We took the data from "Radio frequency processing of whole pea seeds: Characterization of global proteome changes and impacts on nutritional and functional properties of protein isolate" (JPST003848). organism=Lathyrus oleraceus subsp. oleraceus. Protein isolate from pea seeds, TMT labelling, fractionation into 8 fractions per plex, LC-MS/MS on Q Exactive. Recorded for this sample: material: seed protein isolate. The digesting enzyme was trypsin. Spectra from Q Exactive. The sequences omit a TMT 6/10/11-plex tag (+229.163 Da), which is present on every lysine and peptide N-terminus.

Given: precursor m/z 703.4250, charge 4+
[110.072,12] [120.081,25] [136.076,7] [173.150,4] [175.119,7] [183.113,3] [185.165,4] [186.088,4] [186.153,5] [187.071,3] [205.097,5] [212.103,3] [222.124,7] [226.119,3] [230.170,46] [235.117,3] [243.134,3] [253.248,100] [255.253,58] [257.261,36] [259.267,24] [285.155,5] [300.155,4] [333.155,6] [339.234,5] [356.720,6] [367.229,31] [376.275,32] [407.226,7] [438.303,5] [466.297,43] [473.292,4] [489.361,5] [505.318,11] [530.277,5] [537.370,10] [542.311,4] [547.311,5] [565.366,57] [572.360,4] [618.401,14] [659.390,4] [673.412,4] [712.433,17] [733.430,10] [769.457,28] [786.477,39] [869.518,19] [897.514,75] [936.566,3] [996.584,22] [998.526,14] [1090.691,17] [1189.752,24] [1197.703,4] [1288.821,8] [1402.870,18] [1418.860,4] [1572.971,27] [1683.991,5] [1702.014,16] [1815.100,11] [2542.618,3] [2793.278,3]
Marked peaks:
| m/z | ion |
|---|---|
| 897.514 | b6 |
| 565.366 | b3 |
| 230.170 | tag ion |
| 466.297 | b2 |
| 376.275 | y1 |
| 367.229 | b1 |
| 769.457 | b5 |
| 1572.971 | y10 |
| 120.081 | Imm-F |
| 1189.752 | y6 |
| 996.584 | b7 |
| 869.518 | a6 |
| 1402.870 | y8 |
| 1090.691 | y5 |
| 712.433 | b4 |
| 1702.014 | y11 |
| 618.401 | y3 |
| 110.072 | Imm-H |
| 505.318 | y2 |
| 1815.100 | y12 |
| 537.370 | a3 |
| 733.430 | y4 |
| 1288.821 | y7 |
| 356.720 | b4++ |
| 333.155 | FGQ internal |
| 205.097 | FG internal |
| 339.234 | a1 |
| 1683.991 | y11-H2O |
| 285.155 | GQV internal |
| 438.303 | a2 |
| 473.292 | KD internal |
| 300.155 | IEG internal |
| 186.088 | GQ internal |
| 572.360 | VKD internal |
| 187.071 | EG internal |
| 243.134 | IE internal |
Candidate: HVVFGQVIEGLNVVKDIEK (99%)
Modified residues: only the fixed ones
Formula: C121[13C]12H219N28[15N]3O34
Precursor mass error: +1.2 ppm
Share of listed intensity explained: 63%
Neutral mass: 2809.671 Da
Order not fixed by the main ion series: G10-L11